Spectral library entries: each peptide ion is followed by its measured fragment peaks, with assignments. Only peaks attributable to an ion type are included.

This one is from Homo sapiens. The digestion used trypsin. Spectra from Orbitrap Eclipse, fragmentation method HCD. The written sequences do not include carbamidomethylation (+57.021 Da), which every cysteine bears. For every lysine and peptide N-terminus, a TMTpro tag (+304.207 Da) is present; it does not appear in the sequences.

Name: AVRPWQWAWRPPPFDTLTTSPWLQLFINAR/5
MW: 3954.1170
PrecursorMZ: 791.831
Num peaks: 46
120.081 32 F immonium
158.092 7 y1-NH3
159.091 17 W immonium
175.119 20 y1
185.092 8 int(SP)
229.129 6 y2-NH3
233.165 13 int(LF-CO)
242.150 16 int(LQ)
246.156 9 y2
256.144 31 int(PW-CO)
261.159 9 int(LF)
284.139 39 int(PW)
343.172 14 y3-NH3
360.199 23 y3
375.203 6 int(FIN)
389.218 7 int(QLF)
397.223 6 int(PWL)
473.283 34 y4
554.261 6 int(PPPFD)
603.325 7 y5-NH3
620.351 100 y5
732.392 51 b15+++
732.727 92 b15+++ 13C
733.435 80 y6
766.074 29 b16+++
766.409 50 b16+++ 13C
803.769 14 b17+++
804.104 39 b17+++ 13C
812.944 16 b10-NH3++
813.446 21 b10-NH3++ 13C
821.458 11 b10++
837.451 14 b18+++
837.786 26 b18+++ 13C
844.468 21 y7-NH3
861.493 79 y7
871.134 9 b19+++
900.145 6 b20+++
957.549 6 y8-NH3
974.577 34 y8
1098.083 17 b15++
1098.584 27 b15++ 13C
1148.608 7 b16++
1160.656 13 y9
1257.707 14 y10
1340.710 7 b20-H2O++
1341.210 16 b20-NH3++
Posterior probability: 0.99

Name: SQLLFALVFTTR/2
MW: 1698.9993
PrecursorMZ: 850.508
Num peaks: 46
112.087 10 R-NH3 immonium
120.081 48 F immonium
158.092 19 y1-NH3
175.119 67 y1
199.180 6 int(LL-CO)
203.102 6 int(TT)
213.159 8 int(LV)
219.113 13 int(FA)
227.175 7 int(LL)
233.165 7 int(LF-CO)
242.150 12 int(QL)
259.140 19 y2-NH3
261.160 9 int(LF)
276.166 24 y2
284.197 5 int(ALV)
305.214 22 intact tag
332.196 40 int(LFA)
355.233 14 int(QLL)
360.188 14 y3-NH3
364.251 11 a1
377.214 8 y3
392.247 41 b1
431.264 9 int(FALV)
445.281 13 int(LLFA)
492.309 14 a2
502.296 11 b2-H2O
507.256 19 y4-NH3
520.305 53 b2
524.282 28 y4
605.395 22 a3
623.351 23 y5
633.389 83 b3
718.478 7 a4
736.435 19 y6
746.473 100 b4
807.470 26 y7
865.546 10 a5
893.542 42 b5
954.540 41 y8
964.578 60 b6
1067.623 45 y9
1077.660 17 b7
1176.734 7 b8
1180.706 38 y10
1291.739 8 y11-NH3
1308.765 34 y11
Posterior probability: 0.95
Not ruled out: SQILFALVFTTR, 0.05

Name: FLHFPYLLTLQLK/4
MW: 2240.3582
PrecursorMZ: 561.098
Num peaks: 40
110.071 29 H immonium
120.081 13 F immonium
136.075 7 Y immonium
187.144 12 int(LT-CO)
197.128 19 int(LT-H2O)
214.155 3 int(LQ-CO)
215.139 6 int(LT)
217.133 2 int(FP-CO)
233.128 31 int(PY-CO)
242.150 4 int(LQ)
245.128 4 int(FP)
249.160 2 int(YL-CO)
261.123 32 int(PY)
277.154 2 int(YL)
285.134 2 int(HF)
305.214 16 intact tag
351.717 62 b3++
374.207 22 int(PYL)
408.192 5 int(FPY)
424.288 5 a1
425.251 48 b4++
451.320 100 y1
452.283 25 b1
473.777 14 b5++
474.279 15 b5++ 13C
487.291 3 int(PYLL)
537.373 5 a2
555.308 45 b6++
564.404 47 y2
565.367 63 b2
611.851 17 b7++
612.352 22 b7++ 13C
668.393 5 b8++
674.431 16 a3
675.436 20 y3-NH3
692.462 9 y3
702.426 54 b3
709.911 10 b9-H2O++
821.499 14 a4
849.494 44 b4
Posterior probability: 0.99

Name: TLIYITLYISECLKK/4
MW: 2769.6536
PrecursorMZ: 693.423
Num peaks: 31
136.075 54 Y immonium
187.144 7 int(IT-CO)
197.128 15 int(IT-H2O)
215.138 7 int(IT)
249.159 11 int(IY-CO)
277.154 6 int(IY)
305.214 14 intact tag
360.191 17 int(YIT-H2O)
378.202 5 int(YIT)
406.262 11 b1
442.314 9 y2++
451.320 23 y1
491.351 3 a2
498.857 6 y3++
519.346 34 b2
578.872 8 y4++
604.436 7 a3
632.431 100 b3
643.394 4 y5++
677.901 3 y6-H2O++
686.910 18 y6++
743.451 8 y7++
743.954 10 y7++ 13C
767.500 4 a4
795.494 69 b4
824.983 6 y8++
825.484 8 y8++ 13C
908.579 10 b5
991.616 24 b6-H2O
1009.626 10 b6
1104.702 3 b7-H2O
Posterior probability: 0.99

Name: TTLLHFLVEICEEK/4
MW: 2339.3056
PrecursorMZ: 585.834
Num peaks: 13
110.071 43 H immonium
120.081 6 F immonium
435.772 100 b5++
451.320 70 y1
497.287 7 int(HFLV)
509.306 79 b6++
565.848 41 b7++
580.363 26 y2
615.382 20 b8++
620.394 22 b3
679.904 20 b9++
709.404 19 y3
733.478 73 b4
Posterior probability: 0.99